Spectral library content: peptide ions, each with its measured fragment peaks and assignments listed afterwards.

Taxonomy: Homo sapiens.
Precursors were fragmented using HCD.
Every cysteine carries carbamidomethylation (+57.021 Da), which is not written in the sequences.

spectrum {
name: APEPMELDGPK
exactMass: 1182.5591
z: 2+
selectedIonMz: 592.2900
# m/z	Intensität	Zuordnung
110.072	11
115.576	2
119.751	2
120.081	3
129.096	1
129.103	22	y(1)-H2O
130.087	6	y(1)-NH3
136.076	5
141.103	29	a(2)
142.069	4
147.113	20	y(1)
153.103	2
155.121	2
159.102	2
159.113	16
159.124	2
161.252	2
167.057	2
169.098	36	b(2)
175.120	4
181.097	3
187.091	40
187.107	6
199.108	22	internal-PE-CO
199.180	3
201.107	4
209.092	5	internal-PE-H2O
215.085	11
215.140	2
227.104	31	internal-PE
228.133	3
239.095	3
244.167	6	y(2)
249.160	2
260.197	4
270.145	4	a(3)
280.130	5	b(3)-H2O
285.011	4
298.140	16	b(3)
299.063	4
301.187	33	y(3)
317.190	3
327.205	3
340.134	3
355.071	19
416.216	7	y(4)
443.722	30	y(8)++
473.308	14
514.787	15
529.300	5	y(5)
556.769	5	y(10)++
557.267	11
586.255	11	internal-PMELD
650.249	4
658.347	19	y(6)
678.342	5
789.391	13	y(7)
886.434	100	y(8)
997.478	11	y(9)-H2O
998.461	6	y(9)-NH3
1015.469	12	y(9)
1016.475	15	y(9) M+1
1028.566	13
1029.557	4
1186.829	3
}
ID confidence: 99%